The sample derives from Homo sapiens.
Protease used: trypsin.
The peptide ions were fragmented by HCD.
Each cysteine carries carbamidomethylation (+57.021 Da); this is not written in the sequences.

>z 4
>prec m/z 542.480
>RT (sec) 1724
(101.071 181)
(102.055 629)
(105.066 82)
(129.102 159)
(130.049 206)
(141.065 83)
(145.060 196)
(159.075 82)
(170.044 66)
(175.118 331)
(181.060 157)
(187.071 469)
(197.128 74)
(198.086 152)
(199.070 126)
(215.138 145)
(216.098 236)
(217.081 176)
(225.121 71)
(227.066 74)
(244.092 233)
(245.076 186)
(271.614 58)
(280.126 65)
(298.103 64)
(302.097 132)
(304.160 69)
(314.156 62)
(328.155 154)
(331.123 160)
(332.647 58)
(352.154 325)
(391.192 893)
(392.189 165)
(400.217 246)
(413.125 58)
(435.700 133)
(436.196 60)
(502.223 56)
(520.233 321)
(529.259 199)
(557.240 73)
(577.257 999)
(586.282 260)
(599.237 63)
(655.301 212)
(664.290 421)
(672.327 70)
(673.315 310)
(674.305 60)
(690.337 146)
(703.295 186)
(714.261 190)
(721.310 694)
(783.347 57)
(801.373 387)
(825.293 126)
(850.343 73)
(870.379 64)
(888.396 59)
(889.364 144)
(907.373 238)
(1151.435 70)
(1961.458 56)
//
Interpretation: KGDVEGSQSQDEGEGSGESER (99%)
Modifications: none | Backbone bonds with an ion: 16 of 20 | Source protein: Structural maintenance of chromosomes protein 3 (SMC3, Q9UQE7) | Position in protein: 1059-1079 | Organism: Homo sapiens | Measured neutral mass: 2165.891 Da | Residues whose order the peaks leave open: K1-V4, D11-E12
Identified fragments: 101.071 (immonium Q) | 102.055 (immonium E) | 145.060 (GS internal) | 159.075 (EG-CO internal) | 175.118 (y1) | 187.071 (EG internal) | 198.086 (SQ-H2O internal) | 199.070 (ES-H2O internal) | 216.098 (SQ internal) | 217.081 (ES internal) | 227.066 (DE-H2O internal) | 244.092 (QD internal) | 245.076 (DE internal) | 280.126 (y5-H2O++) | 302.097 (DEG internal) | 304.160 (y2) | 328.155 (b7-H2O++) | 331.123 (SQD internal) | 332.647 (y6++) | 352.154 (y7-H2O++) | 391.192 (y3) | 392.189 (b8-H2O++) | 400.217 (b4) | 435.700 (b9-H2O++) | 436.196 (b9-NH3++) | 502.223 (y4-H2O) | 520.233 (y4) | 529.259 (b5) | 557.240 (b11-H2O++) | 577.257 (y5) | 586.282 (b6) | 655.301 (b7-H2O) | 664.290 (y6) | 673.315 (b7) | 703.295 (y7-H2O) | 721.310 (y7) | 801.373 (b8) | 850.343 (y8) | 888.396 (b9) | 889.364 (y9-H2O) | 907.373 (y9) | 1151.435 (y11)